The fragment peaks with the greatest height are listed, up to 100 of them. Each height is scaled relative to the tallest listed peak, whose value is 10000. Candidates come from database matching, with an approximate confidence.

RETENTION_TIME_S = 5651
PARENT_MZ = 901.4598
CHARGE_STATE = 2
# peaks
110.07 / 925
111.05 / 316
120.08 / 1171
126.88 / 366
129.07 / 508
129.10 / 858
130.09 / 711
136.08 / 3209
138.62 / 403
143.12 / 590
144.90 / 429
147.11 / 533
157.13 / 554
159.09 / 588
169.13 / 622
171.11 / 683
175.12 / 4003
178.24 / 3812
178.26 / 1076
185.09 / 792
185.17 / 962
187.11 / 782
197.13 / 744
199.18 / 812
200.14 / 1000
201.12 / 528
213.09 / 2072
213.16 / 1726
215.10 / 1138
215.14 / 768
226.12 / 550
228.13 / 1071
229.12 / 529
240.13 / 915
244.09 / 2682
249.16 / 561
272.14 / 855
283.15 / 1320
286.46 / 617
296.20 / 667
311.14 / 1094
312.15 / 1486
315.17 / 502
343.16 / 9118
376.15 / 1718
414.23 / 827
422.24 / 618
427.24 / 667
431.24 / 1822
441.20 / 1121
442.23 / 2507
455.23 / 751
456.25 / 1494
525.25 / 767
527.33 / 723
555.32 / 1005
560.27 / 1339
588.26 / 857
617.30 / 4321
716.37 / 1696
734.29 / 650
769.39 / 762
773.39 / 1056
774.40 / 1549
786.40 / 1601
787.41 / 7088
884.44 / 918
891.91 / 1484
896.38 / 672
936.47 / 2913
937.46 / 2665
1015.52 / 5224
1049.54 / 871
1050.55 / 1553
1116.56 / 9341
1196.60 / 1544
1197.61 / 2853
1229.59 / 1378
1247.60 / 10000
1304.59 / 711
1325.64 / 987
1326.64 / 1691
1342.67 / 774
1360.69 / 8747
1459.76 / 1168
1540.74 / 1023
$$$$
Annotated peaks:
ion	m/z
AV-CO internal	143.12
AV internal	171.11
y1	175.12
VL-CO internal	185.17
a2	187.11
TI-H2O internal	197.13
QV-CO internal	200.14
ID-CO internal	201.12
VL internal	213.16
b2	215.10
TI internal	215.14
QV internal	228.13
ID internal	229.12
DQ internal	244.09
y2-NH3	272.14
a3	315.17
b3	343.16
a4	414.23
y4	431.24
b4	442.23
DQVL internal	456.25
b5	555.32
y5	560.27
y6	617.30
y7	716.37
b7-H2O	769.39
b7	787.41
b9	1015.52
y11	1116.56
y12-H2O	1229.59
y12	1247.60
y13-H2O	1342.67
y13	1360.69
y14	1459.76
Best candidate: VDQVLMTIDAVGEAANR
ID confidence: very strong
Modifications: none; Bonds covered: 12 of 16; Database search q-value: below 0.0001; Source protein: GTPase Der (der, Q2RIV4); Position in protein: 336-352; Residues the ladder does not order: V1-D2, I8-D9, A14-N16
Probably mixed in: YPDVEFIYGANLGADR, 2+, precursor 900.43. Ions: b3 376.15, y8 773.39, y10 1049.54, y11 1196.60, y12 1325.64

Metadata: Organism of origin: Moorella thermoacetica ATCC 39073. Sample conditions: strain: ATCC 39073. Cleaved with trypsin. Instrument and fragmentation method: Orbitrap Fusion Lumos, HCD.